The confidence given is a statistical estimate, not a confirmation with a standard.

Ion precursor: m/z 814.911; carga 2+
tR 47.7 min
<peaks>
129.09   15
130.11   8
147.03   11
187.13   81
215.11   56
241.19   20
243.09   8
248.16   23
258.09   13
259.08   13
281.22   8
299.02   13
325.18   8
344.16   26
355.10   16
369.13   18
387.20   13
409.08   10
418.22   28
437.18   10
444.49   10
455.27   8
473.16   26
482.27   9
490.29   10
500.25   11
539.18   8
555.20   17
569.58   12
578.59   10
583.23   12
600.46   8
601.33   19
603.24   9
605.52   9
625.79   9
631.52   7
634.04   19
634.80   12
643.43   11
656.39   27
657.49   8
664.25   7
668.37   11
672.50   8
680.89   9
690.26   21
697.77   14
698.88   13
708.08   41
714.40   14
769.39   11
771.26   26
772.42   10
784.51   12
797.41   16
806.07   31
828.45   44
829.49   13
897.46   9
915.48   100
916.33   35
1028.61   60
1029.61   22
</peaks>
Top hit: TLEEQLSGDTHGLTK (high, 99%)
PTMs: none; Elemental formula: C68H113N19O27; Calculated mass: 1627.8053 Da; Share of listed intensity explained: 65%; Bonds covered: 12 of 14; Neutral mass: 1627.807 Da; Residues whose order the peaks leave open: T1-L2, G12-L13
Peak labels:
<peaks>
129.09   15 (y1-H2O)
130.11   8 (n/a)
147.03   11 (y1)
187.13   81 (a2)
215.11   56 (b2)
241.19   20 (n/a)
243.09   8 (n/a)
248.16   23 (y2)
258.09   13 (n/a)
259.08   13 (n/a)
281.22   8 (n/a)
299.02   13 (n/a)
325.18   8 (n/a)
344.16   26 (b3)
355.10   16 (n/a)
369.13   18 (n/a)
387.20   13 (n/a)
409.08   10 (n/a)
418.22   28 (y4)
437.18   10 (n/a)
444.49   10 (n/a)
455.27   8 (b4-H2O)
473.16   26 (b4)
482.27   9 (n/a)
490.29   10 (n/a)
500.25   11 (n/a)
539.18   8 (n/a)
555.20   17 (y5)
569.58   12 (n/a)
578.59   10 (n/a)
583.23   12 (b5-H2O)
600.46   8 (n/a)
601.33   19 (b5)
603.24   9 (n/a)
605.52   9 (n/a)
625.79   9 (n/a)
631.52   7 (n/a)
634.04   19 (n/a)
634.80   12 (n/a)
643.43   11 (y12^2)
656.39   27 (y6)
657.49   8 (y6 M+1)
664.25   7 (n/a)
668.37   11 (n/a)
672.50   8 (n/a)
680.89   9 (n/a)
690.26   21 (n/a)
697.77   14 (n/a)
698.88   13 (n/a)
708.08   41 (y13^2)
714.40   14 (b6)
769.39   11 (n/a)
771.26   26 (y7)
772.42   10 (y7 M+1)
784.51   12 (n/a)
797.41   16 (n/a)
806.07   31 (precursor-H2O^2)
828.45   44 (y8)
829.49   13 (y8 M+1)
897.46   9 (y9-H2O)
915.48   100 (y9)
916.33   35 (y9 M+1)
1028.61   60 (y10)
1029.61   22 (y10 M+1)
</peaks>

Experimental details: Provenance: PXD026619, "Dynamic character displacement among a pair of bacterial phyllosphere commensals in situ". The study covers Rhizobium sp. Leaf68 and Sphingomonas sp. Leaf257. Proteolytic enzyme: trypsin. Peptides were fragmented with HCD and the spectra were recorded on Orbitrap Fusion. The fragment scans are low resolution (about ±0.5 m/z).